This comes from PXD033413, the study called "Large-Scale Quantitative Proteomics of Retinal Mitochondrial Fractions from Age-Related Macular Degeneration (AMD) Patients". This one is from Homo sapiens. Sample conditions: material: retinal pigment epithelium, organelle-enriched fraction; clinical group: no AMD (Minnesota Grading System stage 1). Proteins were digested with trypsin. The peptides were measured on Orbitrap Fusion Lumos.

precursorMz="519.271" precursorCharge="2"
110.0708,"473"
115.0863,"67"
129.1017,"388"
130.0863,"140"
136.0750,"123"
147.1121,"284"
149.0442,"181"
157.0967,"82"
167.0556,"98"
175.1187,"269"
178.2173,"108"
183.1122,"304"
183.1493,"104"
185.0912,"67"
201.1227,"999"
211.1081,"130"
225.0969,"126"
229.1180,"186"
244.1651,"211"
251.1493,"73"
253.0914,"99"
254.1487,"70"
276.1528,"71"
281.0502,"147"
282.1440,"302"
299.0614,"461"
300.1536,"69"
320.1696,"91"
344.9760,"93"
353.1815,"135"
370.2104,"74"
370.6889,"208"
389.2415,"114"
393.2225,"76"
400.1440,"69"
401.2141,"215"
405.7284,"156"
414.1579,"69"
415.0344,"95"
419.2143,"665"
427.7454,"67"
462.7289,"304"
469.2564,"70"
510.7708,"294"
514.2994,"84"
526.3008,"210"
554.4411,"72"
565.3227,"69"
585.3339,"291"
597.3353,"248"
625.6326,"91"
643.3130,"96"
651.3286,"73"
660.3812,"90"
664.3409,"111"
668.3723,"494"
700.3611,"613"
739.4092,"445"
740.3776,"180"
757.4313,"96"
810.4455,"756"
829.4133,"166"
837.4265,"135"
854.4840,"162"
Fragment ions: 201.1227 (b2) | 419.2143 (y7 2+) | 700.3611 (y6) | 110.0708 (imm(H)) | 462.7289 (y8 2+) | 183.1122 (b2-H2O) | 585.3339 (y5) | 175.1187 (y1) | 401.2141 (y3) | 837.4265 (y7) | 320.1696 (b3-H2O) | 514.2994 (y4)
Sequence: LSHDALPER (confidence 99%)
Modified residues: none | Matched intensity: 34% | Protein match: Alpha-mannosidase 2x (MAN2A2, P49641) | Species: Homo sapiens
Probable second peptide in the scan: EVAAAAHLEK, 2+, precursor 519.78. Ions: 147.1121 (y1) | 229.1180 (b2) | 276.1528 (y2) | 300.1536 (b3) | 389.2415 (y3) | 526.3008 (y4) | 597.3353 (y5) | 668.3723 (y6) | 739.4092 (y7) | 810.4455 (y8)